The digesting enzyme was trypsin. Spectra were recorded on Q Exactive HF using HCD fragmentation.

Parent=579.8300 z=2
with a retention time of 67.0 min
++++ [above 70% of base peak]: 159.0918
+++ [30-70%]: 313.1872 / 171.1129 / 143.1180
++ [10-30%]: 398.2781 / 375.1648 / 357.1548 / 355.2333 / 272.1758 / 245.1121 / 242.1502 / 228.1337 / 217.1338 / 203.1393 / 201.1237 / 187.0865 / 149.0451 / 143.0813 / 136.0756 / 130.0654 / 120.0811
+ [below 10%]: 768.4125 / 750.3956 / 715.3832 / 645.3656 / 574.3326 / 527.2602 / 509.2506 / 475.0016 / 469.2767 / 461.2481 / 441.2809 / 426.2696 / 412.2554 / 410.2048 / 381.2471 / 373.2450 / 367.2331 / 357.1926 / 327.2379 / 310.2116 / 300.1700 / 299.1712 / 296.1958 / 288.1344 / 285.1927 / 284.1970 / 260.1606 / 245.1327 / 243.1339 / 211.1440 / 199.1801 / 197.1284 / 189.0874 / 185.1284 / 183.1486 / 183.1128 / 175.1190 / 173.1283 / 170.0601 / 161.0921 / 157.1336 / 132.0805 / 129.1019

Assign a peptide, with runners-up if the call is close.
* STWLGVAALGLA (near certain, 99%)

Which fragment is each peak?
- imm W, 159.0918
- int. AALG, 313.1872
- b3-H2O, 357.1548
- y2, 203.1393
- y3-H2O, 242.1502
- int. GVA, 228.1337
- b3, 375.1648
- y4-H2O, 355.2333
- y2-H2O, 185.1284
- int. GVAA, 299.1712
- int. LGL, 284.1970
- b2, 189.0874
- b5-H2O, 527.2602
- a2, 161.0921
- int. WLG, 357.1926
- y4, 373.2450
- y3, 260.1606
- b7, 715.3832

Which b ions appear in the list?
b2, b3 and b7.